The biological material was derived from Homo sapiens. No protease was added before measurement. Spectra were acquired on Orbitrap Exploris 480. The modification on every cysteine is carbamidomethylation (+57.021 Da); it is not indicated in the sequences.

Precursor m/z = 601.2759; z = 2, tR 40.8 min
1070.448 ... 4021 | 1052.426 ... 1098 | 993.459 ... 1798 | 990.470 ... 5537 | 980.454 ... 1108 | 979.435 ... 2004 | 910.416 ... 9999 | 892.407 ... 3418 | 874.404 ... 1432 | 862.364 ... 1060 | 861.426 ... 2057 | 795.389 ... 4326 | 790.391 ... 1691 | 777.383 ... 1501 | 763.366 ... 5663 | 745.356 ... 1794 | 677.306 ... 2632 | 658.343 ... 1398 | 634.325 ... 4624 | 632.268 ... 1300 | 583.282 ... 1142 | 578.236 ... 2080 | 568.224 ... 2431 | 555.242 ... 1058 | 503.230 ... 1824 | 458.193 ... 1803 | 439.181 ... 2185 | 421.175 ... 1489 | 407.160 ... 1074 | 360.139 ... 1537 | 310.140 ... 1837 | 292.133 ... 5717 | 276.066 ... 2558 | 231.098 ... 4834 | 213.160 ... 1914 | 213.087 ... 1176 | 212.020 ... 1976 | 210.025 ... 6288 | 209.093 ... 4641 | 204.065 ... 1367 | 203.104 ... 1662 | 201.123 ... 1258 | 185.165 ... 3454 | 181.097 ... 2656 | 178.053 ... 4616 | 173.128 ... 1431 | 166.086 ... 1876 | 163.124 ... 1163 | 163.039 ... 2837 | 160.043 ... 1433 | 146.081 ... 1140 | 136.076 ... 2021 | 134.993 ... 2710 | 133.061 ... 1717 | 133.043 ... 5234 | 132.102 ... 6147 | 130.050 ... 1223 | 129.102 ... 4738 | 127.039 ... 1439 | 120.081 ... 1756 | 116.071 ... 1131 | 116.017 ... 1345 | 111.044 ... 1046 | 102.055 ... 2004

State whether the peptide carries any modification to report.
Yes. The peptide carries the following: cyclisation to pyroglutamate on the N-terminus.

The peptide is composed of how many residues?
10 residues long.

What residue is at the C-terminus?
Leucine or isoleucine (L/I)

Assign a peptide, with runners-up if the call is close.
1. [Gln->pyro-Glu]-QPTEEKVDCI - 0.99

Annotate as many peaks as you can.
imm. E (102.055) | y1 (132.102) | imm. C(cam) (133.043) | a2 (181.097) | int TE-CO (203.104) | b2 (209.093) | int TE-H2O (213.087) | int TE (231.098) | int DC (276.066) | y2 (292.133) | b3 (310.140) | int TEE (360.139) | y3 (407.160) | b4-H2O (421.175) | b4 (439.181) | int KVDC (503.230) | b5 (568.224) | y5 (634.325) | y6-H2O (745.356) | y6 (763.366) | b7-H2O (777.383) | b7 (795.389) | y7-H2O (874.404) | y7 (892.407) | b8 (910.416) | y8 (993.459) | b9 (1070.448)

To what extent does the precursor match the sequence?
With a calculated m/z of 601.2739, the error comes to +3.3 ppm.

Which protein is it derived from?
N(4)-(beta-N-acetylglucosaminyl)-L-asparaginase (AGA, P20933), residues 337 to 346.

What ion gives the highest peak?
The ion b8 accounts for m/z 910.416: the first 8 residues (QPTEEKVD), charge 1+.

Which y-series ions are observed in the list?
y1, y2, y3, y5, y6, y7 and y8.